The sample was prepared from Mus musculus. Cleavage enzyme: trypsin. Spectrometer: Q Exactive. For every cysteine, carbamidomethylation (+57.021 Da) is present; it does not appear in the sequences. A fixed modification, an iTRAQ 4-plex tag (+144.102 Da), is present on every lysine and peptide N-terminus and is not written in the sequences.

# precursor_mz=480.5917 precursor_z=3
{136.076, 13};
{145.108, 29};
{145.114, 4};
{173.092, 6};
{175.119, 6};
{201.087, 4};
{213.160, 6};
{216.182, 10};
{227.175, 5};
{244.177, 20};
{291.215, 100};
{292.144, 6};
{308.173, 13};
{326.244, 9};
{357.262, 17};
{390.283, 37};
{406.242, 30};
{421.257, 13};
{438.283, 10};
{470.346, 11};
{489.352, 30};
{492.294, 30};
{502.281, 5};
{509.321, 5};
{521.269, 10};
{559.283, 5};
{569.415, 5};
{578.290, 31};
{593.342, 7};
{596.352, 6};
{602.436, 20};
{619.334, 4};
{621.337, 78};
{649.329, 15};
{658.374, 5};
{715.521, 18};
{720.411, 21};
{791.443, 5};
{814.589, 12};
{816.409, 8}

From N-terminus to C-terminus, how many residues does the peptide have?
Number of residues: 11.

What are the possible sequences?
YLAEVAAGDDK
Confidence: high, 99%

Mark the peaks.
136.08 → imm Y
145.11 → whole tag
173.09 → AE-CO internal
201.09 → AE internal
291.22 → y1
308.17 → b1
406.24 → y2
421.26 → b2
492.29 → b3
521.27 → y3
578.29 → y4
593.34 → a4
621.34 → b4
649.33 → y5
720.41 → b5
791.44 → b6

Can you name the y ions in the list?
y1, y2, y3, y4 and y5.